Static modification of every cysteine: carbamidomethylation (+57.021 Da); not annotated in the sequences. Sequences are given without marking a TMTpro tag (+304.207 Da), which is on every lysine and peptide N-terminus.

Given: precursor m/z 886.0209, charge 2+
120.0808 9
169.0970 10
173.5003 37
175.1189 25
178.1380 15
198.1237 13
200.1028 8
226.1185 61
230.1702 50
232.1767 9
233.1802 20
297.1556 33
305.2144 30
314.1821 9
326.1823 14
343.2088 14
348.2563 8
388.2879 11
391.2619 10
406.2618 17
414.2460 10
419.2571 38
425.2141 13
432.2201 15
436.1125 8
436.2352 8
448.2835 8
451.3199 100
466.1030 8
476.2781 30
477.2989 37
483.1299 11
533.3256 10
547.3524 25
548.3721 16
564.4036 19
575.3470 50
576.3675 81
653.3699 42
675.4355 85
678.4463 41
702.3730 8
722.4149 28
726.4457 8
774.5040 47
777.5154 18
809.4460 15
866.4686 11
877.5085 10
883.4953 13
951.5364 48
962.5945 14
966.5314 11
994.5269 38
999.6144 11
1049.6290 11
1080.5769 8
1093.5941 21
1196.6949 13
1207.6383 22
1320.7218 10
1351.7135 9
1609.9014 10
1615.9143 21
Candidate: NGVFSGQVNIK
Chance of being right: 99%
Lower-ranked matches: none
Mods: only the fixed ones
Theoretical neutral mass: 1770.0285 Da
Bonds covered: 10 of 10
Precursor neutral mass: 1770.027 Da
Ions assigned: 120.08 (Imm-F) | 305.21 (cleaved tag) | 391.26 (a1) | 419.26 (b1) | 448.28 (a2) | 451.32 (y1) | 476.28 (b2) | 547.35 (a3) | 564.40 (y2) | 575.35 (b3) | 678.45 (y3) | 722.41 (b4) | 777.52 (y4) | 809.45 (b5) | 866.47 (b6) | 877.51 (parent-NH3(2+)) | 962.59 (y6) | 966.53 (a7) | 994.53 (b7) | 1049.63 (y7) | 1093.59 (b8) | 1196.69 (y8) | 1207.64 (b9) | 1320.72 (b10)

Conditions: Sampled organism(s): Rattus norvegicus. Experimental condition: material: whole brain. Proteins were digested with trypsin. Note that the data were acquired on Orbitrap Fusion with HCD fragmentation.